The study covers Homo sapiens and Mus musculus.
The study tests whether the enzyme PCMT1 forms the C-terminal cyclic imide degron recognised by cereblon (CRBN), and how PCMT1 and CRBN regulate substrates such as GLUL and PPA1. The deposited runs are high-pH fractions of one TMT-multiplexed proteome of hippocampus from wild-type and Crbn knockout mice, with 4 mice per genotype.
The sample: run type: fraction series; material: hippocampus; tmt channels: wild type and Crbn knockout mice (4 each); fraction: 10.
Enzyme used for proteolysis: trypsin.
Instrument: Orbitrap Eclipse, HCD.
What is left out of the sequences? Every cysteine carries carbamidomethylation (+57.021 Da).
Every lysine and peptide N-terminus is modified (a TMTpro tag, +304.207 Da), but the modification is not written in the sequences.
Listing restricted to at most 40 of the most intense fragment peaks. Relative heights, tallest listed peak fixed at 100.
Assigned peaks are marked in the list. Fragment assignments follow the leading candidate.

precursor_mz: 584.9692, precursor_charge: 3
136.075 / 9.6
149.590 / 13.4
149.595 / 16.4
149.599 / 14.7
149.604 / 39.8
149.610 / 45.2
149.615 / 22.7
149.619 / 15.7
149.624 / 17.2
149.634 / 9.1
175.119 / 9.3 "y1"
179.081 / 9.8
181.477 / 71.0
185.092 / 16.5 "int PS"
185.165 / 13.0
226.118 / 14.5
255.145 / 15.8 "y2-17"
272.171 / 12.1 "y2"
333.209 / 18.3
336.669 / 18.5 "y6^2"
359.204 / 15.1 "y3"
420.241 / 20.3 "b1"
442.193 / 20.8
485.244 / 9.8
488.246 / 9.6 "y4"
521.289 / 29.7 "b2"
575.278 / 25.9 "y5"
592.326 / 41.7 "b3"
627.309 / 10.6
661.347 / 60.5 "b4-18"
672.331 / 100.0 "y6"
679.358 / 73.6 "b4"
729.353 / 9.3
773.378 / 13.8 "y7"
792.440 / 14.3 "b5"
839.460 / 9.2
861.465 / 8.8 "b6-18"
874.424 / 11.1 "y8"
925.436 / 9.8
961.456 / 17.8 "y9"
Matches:
1) DTASLSTTPSESPR (prob. 99%)
Theoretical neutral mass: 1751.8862 Da
Precursor error: -0.3 ppm
Bond coverage: 13 of 13
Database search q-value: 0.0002
Residues the ladder does not order: none